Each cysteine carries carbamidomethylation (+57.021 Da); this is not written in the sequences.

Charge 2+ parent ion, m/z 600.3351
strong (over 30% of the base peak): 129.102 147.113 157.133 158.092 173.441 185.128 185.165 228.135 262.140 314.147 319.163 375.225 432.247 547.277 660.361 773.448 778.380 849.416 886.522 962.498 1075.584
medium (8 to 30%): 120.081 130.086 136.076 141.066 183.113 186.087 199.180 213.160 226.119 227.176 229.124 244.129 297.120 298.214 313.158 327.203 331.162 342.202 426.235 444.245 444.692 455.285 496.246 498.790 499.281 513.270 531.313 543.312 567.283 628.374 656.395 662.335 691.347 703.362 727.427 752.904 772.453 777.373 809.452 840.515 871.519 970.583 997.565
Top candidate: NAQLLIDIGDK
Confidence: 0.99
Other candidates: none close
Chemical formula: C52H90N14O18; Explained intensity: 37%; Backbone bonds with an ion: 10 of 10; From protein: ABC transporter, solute-binding protein (potD, D5RAM6); Location: 317-327; Protein's organism: Fusobacterium nucleatum
Fragment assignments:
mz,ion
129.102,y(1)-H2O
130.086,y(1)-NH3
147.113,y(1)
158.092,a(2)
186.087,b(2)
244.129,y(2)-H2O
262.140,y(2)
297.120,b(3)-NH3
314.147,b(3)
319.163,y(3)
342.202,int(LID)
432.247,y(4)
455.285,int(LLID)
498.790,y(9)-H2O(2+)
499.281,y(9)-NH3(2+)
543.312,y(10)(2+)
547.277,y(5)
660.361,y(6)
773.448,y(7)
886.522,y(8)
997.565,y(9)-NH3

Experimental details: Species sampled: Fusobacterium nucleatum subsp. nucleatum ATCC 23726. Conditions of this sample: strain: ATCC 23726. Digested with trypsin. The fragmentation method was HCD, and the measurements were made on Orbitrap Fusion.